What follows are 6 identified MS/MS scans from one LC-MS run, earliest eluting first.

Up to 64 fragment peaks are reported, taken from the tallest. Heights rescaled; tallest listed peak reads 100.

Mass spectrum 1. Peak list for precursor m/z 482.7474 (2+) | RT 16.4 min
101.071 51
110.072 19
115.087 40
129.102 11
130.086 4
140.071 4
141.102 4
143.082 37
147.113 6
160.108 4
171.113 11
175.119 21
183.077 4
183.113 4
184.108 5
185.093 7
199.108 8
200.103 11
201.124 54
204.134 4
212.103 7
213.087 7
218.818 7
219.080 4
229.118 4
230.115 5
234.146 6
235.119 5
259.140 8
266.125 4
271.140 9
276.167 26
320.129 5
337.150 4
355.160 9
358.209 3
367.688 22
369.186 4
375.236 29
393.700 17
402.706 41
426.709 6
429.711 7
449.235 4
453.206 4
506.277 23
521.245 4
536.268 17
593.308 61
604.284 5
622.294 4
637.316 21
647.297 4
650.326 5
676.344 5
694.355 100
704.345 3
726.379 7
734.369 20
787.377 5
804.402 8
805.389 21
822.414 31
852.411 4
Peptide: AAQTSMVTR
How sure: 0.99
Theoretical neutral mass: 963.4808 Da
Precursor error: -0.5 ppm
Intensity explained: 68%
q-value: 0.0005
Labelled peaks:
imm(Q): 101.071
a2: 115.087
b2: 143.082
y1: 175.119
internal-VT-H2O: 183.113
internal-AQ: 200.103
internal-VT: 201.124
internal-QT-H2O: 212.103
internal-SM: 219.080
internal-QT: 230.115
y2-NH3: 259.140
b3: 271.140
y2: 276.167
internal-TSM: 320.129
b4-NH3: 355.160
y3-NH3: 358.209
y3: 375.236
y7-H2O(2+): 402.706
y4: 506.277
y5: 593.308
y6-H2O: 676.344
y6: 694.355
y7-H2O: 804.402
y7-NH3: 805.389
y7: 822.414

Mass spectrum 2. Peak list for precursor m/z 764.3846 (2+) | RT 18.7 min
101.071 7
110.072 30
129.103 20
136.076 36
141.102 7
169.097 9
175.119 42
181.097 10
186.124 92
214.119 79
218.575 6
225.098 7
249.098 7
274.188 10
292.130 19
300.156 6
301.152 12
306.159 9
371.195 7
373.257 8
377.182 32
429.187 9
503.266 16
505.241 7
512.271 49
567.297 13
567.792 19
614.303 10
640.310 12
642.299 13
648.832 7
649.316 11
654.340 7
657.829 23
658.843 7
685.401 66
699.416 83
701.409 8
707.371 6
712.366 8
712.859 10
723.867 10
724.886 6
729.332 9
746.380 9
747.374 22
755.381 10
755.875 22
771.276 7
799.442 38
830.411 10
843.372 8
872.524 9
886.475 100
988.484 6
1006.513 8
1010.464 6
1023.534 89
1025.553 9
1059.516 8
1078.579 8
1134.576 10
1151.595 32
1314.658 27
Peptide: NVYQHSNPSQVVR
How sure: 0.90
Theoretical neutral mass: 1526.7590 Da
Precursor error: -2.8 ppm
Intensity explained: 74%
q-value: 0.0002
Labelled peaks:
imm(Q): 101.071
imm(H): 110.072
imm(Y): 136.076
y1: 175.119
a2: 186.124
b2: 214.119
internal-HS: 225.098
y2: 274.188
internal-YQ: 292.130
y3: 373.257
b3: 377.182
internal-YQH: 429.187
y9-H2O(2+): 503.266
b4: 505.241
y9(2+): 512.271
y10-H2O(2+): 567.297
y10-NH3(2+): 567.792
a5: 614.303
b5: 642.299
y11-H2O(2+): 648.832
y11-NH3(2+): 649.316
y11(2+): 657.829
y6: 685.401
y12(2+): 707.371
b6: 729.332
precursor-H2O(2+): 755.381
precursor-NH3(2+): 755.875
y7: 799.442
b7: 843.372
y8: 886.475
y9-NH3: 1006.513
y9: 1023.534
y10-NH3: 1134.576
y10: 1151.595
y11: 1314.658

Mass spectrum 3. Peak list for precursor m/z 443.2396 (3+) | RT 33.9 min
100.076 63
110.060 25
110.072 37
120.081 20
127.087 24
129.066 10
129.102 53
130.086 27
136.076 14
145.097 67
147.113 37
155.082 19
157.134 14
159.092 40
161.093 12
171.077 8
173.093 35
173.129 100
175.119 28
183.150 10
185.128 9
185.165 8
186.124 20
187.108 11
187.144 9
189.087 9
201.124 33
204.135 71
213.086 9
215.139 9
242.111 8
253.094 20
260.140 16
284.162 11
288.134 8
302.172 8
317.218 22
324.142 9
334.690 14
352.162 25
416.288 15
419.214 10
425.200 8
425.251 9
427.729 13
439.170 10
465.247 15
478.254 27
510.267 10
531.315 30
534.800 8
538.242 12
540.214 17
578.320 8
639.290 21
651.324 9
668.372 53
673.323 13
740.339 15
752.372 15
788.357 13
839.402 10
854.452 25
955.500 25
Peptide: ATSLTWHDVIGK
How sure: 0.99
Theoretical neutral mass: 1326.6932 Da
Precursor error: +2.8 ppm
Intensity explained: 71%
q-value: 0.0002
Labelled peaks:
imm(H): 110.072
y1-H2O: 129.102
y1-NH3: 130.086
a2: 145.097
y1: 147.113
b2-H2O: 155.082
imm(W): 159.092
internal-TS-CO: 161.093
internal-TS-H2O: 171.077
b2: 173.093
internal-SL-CO: 173.129
y2-H2O: 186.124
y2-NH3: 187.108
internal-LT-CO: 187.144
internal-TS: 189.087
internal-SL: 201.124
y2: 204.135
internal-LT: 215.139
b3-H2O: 242.111
internal-HD: 253.094
internal-TW-CO: 260.140
internal-TSL-H2O: 284.162
internal-TW: 288.134
internal-TSL: 302.172
y3: 317.218
y6(2+): 334.690
internal-HDV: 352.162
y4: 416.288
y7-NH3(2+): 419.214
y7(2+): 427.729
internal-WHD: 439.170
internal-HDVI: 465.247
y8(2+): 478.254
y5: 531.315
y9(2+): 534.800
internal-WHDV: 538.242
y6: 668.372
y7: 854.452
y8: 955.500

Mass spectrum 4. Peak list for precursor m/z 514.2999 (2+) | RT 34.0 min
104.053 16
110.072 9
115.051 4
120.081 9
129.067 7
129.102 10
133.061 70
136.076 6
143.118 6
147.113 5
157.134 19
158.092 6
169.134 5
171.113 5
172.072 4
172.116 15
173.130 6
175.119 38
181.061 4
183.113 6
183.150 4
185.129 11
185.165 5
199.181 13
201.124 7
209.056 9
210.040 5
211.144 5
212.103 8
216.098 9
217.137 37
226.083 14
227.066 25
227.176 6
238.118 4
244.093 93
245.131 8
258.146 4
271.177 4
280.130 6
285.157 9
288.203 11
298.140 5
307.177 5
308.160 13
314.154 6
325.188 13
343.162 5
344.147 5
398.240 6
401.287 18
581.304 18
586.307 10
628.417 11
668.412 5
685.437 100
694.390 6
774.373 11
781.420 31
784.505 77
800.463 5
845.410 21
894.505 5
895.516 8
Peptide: DQVGNILLR
How sure: 0.99
Theoretical neutral mass: 1026.5822 Da
Precursor error: +3.0 ppm
Intensity explained: 49%
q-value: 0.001
Labelled peaks:
y1-NH3: 158.092
internal-GN: 172.072
y1: 175.119
internal-IL-CO: 199.181
a2: 216.098
b2-H2O: 226.083
b2-NH3: 227.066
internal-IL: 227.176
b2: 244.093
y2-NH3: 271.177
internal-QVG: 285.157
y2: 288.203
b3: 343.162
internal-GNIL: 398.240
y3: 401.287
y5: 628.417
y6-NH3: 668.412
y6: 685.437
y7: 784.505

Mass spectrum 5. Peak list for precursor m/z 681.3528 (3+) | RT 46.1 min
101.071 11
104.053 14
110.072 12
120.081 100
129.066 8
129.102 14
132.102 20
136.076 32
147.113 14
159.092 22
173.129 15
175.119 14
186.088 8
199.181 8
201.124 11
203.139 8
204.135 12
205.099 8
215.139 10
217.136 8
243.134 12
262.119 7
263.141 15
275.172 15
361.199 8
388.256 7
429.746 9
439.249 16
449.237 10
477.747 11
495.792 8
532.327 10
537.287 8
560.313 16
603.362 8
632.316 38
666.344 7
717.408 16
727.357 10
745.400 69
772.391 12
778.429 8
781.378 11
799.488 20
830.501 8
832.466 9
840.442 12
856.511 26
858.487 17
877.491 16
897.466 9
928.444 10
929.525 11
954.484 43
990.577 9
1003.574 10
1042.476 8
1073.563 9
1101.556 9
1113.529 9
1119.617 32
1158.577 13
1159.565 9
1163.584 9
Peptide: RYPSGALLAANFDDYLAGK
How sure: 0.99
Theoretical neutral mass: 2041.0269 Da
Precursor error: +4.7 ppm
Intensity explained: 41%
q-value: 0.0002
Labelled peaks:
imm(F): 120.081
y1-H2O: 129.102
imm(Y): 136.076
y1: 147.113
y2: 204.135
y3: 275.172
y4: 388.256
b8(2+): 429.746
b6: 632.316
y6: 666.344
a7: 717.408
b7: 745.400
y7: 781.378
b8: 858.487
y8: 928.444
b9: 929.525
y9: 1042.476
y10: 1113.529

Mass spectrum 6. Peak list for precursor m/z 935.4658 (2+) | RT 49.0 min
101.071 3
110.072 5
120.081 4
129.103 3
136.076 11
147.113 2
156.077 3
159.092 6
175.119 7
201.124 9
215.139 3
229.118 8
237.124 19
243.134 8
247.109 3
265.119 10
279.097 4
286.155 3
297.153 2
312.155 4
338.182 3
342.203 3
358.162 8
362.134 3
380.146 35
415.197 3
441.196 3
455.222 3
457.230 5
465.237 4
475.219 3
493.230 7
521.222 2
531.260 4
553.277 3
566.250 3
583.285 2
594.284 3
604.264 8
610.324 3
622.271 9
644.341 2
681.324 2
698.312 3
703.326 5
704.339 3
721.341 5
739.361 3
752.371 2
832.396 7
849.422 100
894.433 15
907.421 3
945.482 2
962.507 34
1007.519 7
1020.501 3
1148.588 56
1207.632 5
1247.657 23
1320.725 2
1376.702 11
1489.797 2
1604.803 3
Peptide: TYDLEVWLPAQNTYR with an M+1 precursor
How sure: 0.90
Theoretical neutral mass: 1867.9105 Da
Intensity explained: 84%
Labelled peaks:
imm(Q): 101.071
imm(Y): 136.076
imm(W): 159.092
y1: 175.119
internal-DL-CO: 201.124
internal-LE-CO: 215.139
internal-DL: 229.118
a2: 237.124
internal-LE: 243.134
b2-H2O: 247.109
b2: 265.119
internal-YD: 279.097
internal-VW: 286.155
y2: 338.182
internal-LEV: 342.203
internal-DLE: 358.162
b3-H2O: 362.134
b3: 380.146
internal-EVW: 415.197
internal-DLEV: 457.230
a4: 465.237
b4-H2O: 475.219
b4: 493.230
internal-YDLE: 521.222
y4: 553.277
b5-H2O: 604.264
b5: 622.271
b6-H2O: 703.326
b6: 721.341
y6: 752.371
y7-NH3: 832.396
y7: 849.422
b7: 907.421
y8-NH3: 945.482
y8: 962.507
b8: 1020.501
y9: 1148.588
y10: 1247.657
y11: 1376.702
y13: 1604.803

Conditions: Proteolytic enzyme: trypsin. The experiment used Q Exactive as its mass spectrometer.